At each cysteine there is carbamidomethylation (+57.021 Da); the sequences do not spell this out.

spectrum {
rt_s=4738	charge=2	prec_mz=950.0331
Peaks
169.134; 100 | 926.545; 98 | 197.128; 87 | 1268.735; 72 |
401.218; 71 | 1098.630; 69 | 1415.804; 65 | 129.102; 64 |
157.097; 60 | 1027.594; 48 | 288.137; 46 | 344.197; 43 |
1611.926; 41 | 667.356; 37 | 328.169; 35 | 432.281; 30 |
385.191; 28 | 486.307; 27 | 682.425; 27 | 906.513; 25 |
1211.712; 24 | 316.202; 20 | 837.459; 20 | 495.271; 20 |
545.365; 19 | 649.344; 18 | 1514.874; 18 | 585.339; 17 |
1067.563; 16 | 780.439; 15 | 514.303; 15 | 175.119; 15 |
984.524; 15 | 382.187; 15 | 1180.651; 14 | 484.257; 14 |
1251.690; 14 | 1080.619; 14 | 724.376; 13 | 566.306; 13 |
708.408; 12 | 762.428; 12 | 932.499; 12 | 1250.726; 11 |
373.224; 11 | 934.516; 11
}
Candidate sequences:
- [Carbamyl]-IMPVFGIATPFHIATIK: confident, 99%
Modified residues: carbamylation on the N-terminus
Molecular formula: C91H143N21O21S
Calculated mass: 1898.0488 Da
Matched intensity: 82%
Backbone bonds with an ion: 12 of 16
Organism: Homo sapiens
Identified fragments: 432.281 y4 | 545.365 y5 | 682.425 y6 | 926.545 y8 | 1027.594 y9 | 514.303 y9++ | 1098.630 y10 | 1211.712 y11 | 1268.735 y12 | 1415.804 y13 | 708.408 y13++ | 1514.874 y14 | 1611.926 y15 | 157.097 b1 | 288.137 b2 | 385.191 b3 | 484.257 b4 | 1080.619 y10-H2O | 1250.726 y12-H2O | 129.102 a1 | 169.134 PV-CO internal | 197.128 PV internal | 328.169 MPV internal | 344.197 PVF internal | 382.187 PFH internal | 401.218 PVFG internal | 495.271 PFHI internal | 566.306 PFHIA internal | 585.339 PVFGIA internal | 667.356 PFHIAT internal

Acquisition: Sampled organism(s): Homo sapiens. The sample: clinical group: histologically normal; time: adult; material: CD4+ T cells; extract: basic reversed-phase peptide fractionation; method: basic reversed-phase fractionation, LTQ Orbitrap Elite; fraction: 04. The fragments were produced by HCD.